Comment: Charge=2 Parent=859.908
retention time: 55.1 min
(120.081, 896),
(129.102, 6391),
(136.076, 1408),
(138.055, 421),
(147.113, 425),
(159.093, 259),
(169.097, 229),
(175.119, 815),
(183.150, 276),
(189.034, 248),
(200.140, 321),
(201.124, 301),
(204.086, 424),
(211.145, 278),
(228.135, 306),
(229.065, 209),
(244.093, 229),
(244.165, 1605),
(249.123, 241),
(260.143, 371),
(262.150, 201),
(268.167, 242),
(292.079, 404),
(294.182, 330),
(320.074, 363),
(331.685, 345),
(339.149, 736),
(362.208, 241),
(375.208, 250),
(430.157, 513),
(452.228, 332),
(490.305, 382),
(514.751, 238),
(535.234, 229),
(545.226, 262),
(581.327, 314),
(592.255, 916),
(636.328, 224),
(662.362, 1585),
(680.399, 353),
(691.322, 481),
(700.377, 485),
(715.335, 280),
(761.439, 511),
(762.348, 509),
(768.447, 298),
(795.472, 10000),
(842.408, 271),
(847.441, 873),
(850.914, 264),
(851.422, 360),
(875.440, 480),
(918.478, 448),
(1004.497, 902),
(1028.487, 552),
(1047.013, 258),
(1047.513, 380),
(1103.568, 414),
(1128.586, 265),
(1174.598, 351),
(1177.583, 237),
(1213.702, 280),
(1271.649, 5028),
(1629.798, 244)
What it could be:
* (fo)-C(cam)MKPAVELAVGC(cam)MPK	90%
Monoisotopic mass: 1717.8024 Da; Backbone bonds with an ion: 13 of 14; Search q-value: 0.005; Protein: Uncharacterized protein (PSYICH_LOCUS2975, A0A9P0CKX7); Location: 100-114; Protein's organism: Psylliodes chrysocephalus; Order not shown by the fragments: L8-A9
Assigned peaks:
- y1+, 147.113
- y2+, 244.165
- y3+, 375.208
- y4+, 535.234
- y5+, 592.255
- y6+, 691.322
- y8+, 875.440
- y9+, 1004.497
- y10+, 1103.568
- y11+, 1174.598
- y12+, 1271.649
- y12++, 636.328
- y13++, 700.377
- b1+, 189.034
- b2+, 320.074
- b4+, 545.226
- b6+, 715.335
- b9+, 1028.487
- b9++, 514.751
- y1-H2O+, 129.102
- b3-H2O+, 430.157
- a2+, 292.079
- precursor-H2O++, 850.914
- int(AVG), 228.135
- int(PAV), 268.167
- int(PAVELA), 581.327
- precursor-H2O++ isotope, 851.422

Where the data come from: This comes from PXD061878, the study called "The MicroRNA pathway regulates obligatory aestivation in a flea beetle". Organism(s): Psylliodes chrysocephalus. Experimental condition: material: whole body, adult females (pool of 4). Digestion: trypsin. Acquisition details: instrument Q Exactive, fragmentation HCD.